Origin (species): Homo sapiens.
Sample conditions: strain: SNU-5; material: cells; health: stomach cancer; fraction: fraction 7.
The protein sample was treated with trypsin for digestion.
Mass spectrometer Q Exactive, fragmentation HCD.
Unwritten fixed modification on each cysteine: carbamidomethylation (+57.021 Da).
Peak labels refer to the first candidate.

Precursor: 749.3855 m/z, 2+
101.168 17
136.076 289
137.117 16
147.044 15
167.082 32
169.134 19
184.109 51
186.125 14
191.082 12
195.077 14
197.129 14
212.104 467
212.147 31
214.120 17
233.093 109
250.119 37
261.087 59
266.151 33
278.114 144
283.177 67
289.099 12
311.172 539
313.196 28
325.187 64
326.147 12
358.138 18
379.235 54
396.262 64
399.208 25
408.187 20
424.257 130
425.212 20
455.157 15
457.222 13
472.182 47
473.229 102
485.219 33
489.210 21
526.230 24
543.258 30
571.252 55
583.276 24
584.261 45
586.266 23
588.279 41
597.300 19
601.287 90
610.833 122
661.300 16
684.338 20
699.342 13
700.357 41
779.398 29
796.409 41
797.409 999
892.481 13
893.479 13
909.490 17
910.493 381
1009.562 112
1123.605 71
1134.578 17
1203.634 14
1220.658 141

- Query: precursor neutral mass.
  1496.756 Da, found by subtracting 1.00728 from the m/z and multiplying the difference by 2.

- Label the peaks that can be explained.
  imm(Y)	136.076
y1-H2O	137.117
internal PV-CO	169.134
internal NP-CO	184.109
internal NV-CO	186.125
internal PV	197.129
internal NP	212.104
y2	212.147
internal NV	214.120
a2	250.119
b2-NH3	261.087
b2	278.114
internal QC	289.099
internal PNV	311.172
y3	313.196
internal PVQ	325.187
internal NPN	326.147
b3-NH3	358.138
y7++	399.208
internal PNVL	424.257
internal NPNV	425.212
b4-NH3	472.182
y4	473.229
internal PVQC	485.219
b4	489.210
b5-NH3	571.252
y5-H2O	583.276
y5-NH3	584.261
internal PVQCT	586.266
b5	588.279
y5	601.287
y11++	610.833
b6-NH3	684.338
y6	700.357
y7-H2O	779.398
y7	797.409
y8-H2O	892.481
y8-H2O M+1	893.479
y8	910.493
y9	1009.562
y10	1123.605
y11-NH3	1203.634
y11	1220.658

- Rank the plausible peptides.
  YNPNVLPVQCTGK[Label:13C(6)15N(2)] [secure, 99%]

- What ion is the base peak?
  m/z 797.409 is assigned as y7, that is, the last 7 residues (PVQCTGK), charge 1+.

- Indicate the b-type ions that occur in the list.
  b2, b4 and b5.

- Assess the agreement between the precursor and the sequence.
  That is an error of +1.8 ppm, since the calculated m/z is 749.3841.

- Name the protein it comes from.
  Sodium/potassium-transporting ATPase subunit beta-1 (ATP1B1, P05026), residues 204 to 216.